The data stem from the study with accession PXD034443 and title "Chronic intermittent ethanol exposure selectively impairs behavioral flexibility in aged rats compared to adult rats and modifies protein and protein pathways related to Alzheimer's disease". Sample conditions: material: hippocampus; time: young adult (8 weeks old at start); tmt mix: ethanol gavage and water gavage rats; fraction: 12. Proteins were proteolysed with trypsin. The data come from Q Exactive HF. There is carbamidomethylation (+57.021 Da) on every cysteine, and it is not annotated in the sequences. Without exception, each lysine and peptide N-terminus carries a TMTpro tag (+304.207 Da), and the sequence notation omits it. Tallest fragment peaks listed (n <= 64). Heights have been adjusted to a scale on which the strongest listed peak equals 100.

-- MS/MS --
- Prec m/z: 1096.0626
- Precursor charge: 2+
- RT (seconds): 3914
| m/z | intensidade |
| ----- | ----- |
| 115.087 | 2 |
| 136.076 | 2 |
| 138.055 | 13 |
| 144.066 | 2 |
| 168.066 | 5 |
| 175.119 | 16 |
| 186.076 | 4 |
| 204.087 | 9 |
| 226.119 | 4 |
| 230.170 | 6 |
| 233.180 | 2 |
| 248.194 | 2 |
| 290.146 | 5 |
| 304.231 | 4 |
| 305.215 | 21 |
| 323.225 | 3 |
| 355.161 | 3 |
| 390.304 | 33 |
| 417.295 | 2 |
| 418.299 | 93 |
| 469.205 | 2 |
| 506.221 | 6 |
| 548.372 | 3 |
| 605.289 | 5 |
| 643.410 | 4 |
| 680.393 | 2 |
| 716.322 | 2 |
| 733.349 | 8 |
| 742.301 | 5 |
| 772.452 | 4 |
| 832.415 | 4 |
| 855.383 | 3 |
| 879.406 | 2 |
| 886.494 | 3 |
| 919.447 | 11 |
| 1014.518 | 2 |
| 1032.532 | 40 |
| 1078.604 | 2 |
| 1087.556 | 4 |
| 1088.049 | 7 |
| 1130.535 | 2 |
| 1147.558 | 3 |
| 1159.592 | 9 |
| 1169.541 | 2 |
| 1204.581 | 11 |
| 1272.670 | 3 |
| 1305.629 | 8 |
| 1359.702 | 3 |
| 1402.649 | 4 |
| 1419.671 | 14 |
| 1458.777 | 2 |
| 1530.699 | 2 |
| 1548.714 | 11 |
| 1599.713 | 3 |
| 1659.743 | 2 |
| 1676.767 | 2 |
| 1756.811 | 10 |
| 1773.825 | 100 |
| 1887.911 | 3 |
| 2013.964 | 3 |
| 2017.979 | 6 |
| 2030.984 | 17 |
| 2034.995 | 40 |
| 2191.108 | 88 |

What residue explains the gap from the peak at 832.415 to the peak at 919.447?
Subtraction gives 87.032, which matches the residue mass of serine (S) (87.032).

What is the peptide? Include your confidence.
LPQENTGDISVQVSEDR, probability 99%

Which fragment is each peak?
[(175.119, "y1"), (226.119, "int PQ"), (290.146, "y2"), (305.215, "cleaved tag"), (355.161, "int PQE"), (390.304, "a1"), (418.299, "b1"), (469.205, "int PQEN"), (506.221, "y4"), (605.289, "y5"), (643.410, "b3"), (716.322, "y6-NH3"), (733.349, "y6"), (772.452, "b4"), (832.415, "y7"), (886.494, "b5"), (919.447, "y8"), (1014.518, "y9-H2O"), (1032.532, "y9"), (1087.556, "precursor-NH3²⁺"), (1088.049, "precursor-NH3²⁺+i"), (1130.535, "y10-NH3"), (1147.558, "y10"), (1159.592, "b8"), (1204.581, "y11"), (1272.670, "b9"), (1305.629, "y12"), (1359.702, "b10"), (1402.649, "y13-NH3"), (1419.671, "y13"), (1458.777, "b11"), (1530.699, "y14-H2O"), (1548.714, "y14"), (1659.743, "y15-NH3"), (1676.767, "y15"), (1756.811, "y16-NH3"), (1773.825, "y16"), (2191.108, "precursor")]

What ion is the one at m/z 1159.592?
The peak at m/z 1159.592 comes from b8, that is, the first 8 residues (LPQENTGD), charge 1+.

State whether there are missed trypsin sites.
No site was missed.

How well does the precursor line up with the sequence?
A theoretical m/z of 1096.0617 puts the error at +0.8 ppm.